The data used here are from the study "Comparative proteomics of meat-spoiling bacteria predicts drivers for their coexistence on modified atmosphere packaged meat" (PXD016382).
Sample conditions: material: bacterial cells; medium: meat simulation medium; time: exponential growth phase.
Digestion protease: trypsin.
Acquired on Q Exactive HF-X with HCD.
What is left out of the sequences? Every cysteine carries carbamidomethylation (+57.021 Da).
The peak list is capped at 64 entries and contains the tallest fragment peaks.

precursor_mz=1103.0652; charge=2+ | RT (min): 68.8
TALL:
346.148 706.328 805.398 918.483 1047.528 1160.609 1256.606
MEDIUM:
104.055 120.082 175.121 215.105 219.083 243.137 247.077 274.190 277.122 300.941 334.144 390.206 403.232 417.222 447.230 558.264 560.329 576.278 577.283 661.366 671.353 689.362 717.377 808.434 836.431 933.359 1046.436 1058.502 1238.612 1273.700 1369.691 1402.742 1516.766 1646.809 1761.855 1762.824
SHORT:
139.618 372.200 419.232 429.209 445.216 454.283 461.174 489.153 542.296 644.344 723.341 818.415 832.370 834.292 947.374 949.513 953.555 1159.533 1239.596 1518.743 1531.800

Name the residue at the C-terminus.
Arginine (R).

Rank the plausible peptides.
* ELFEGIFIPTPEDWENLR | 99%

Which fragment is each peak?
175.121 (y1+ +R); 717.377 (y5+); 1058.502 (y8+ +PED); 1256.606 (y10+ +PT); 1369.691 (y11+ +I); 1516.766 (y12+ +F); 243.137 (b2+ +EL); 390.206 (b3+ +F); 576.278 (b5+ +EG); 689.362 (b6+ +I); 836.431 (b7+ +F); 949.513 (b8+ +I); 372.200 (b3-H2O+); 558.264 (b5-H2O+); 671.353 (b6-H2O+); 818.415 (b7-H2O+); 661.366 (a6+); 808.434 (a7+); 334.144 (int(FEG)); 447.230 (int(LFEG)); 120.082 (F immonium)

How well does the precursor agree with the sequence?
m/z (calc) = 1103.0468; error = +16.7 ppm.

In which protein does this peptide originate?
Ribonucleoside-diphosphate reductase (CKN69_03935, A0A7Z8D0Y5, Carnobacterium divergens), residues 560 to 577; number of other genes with the same peptide: 1.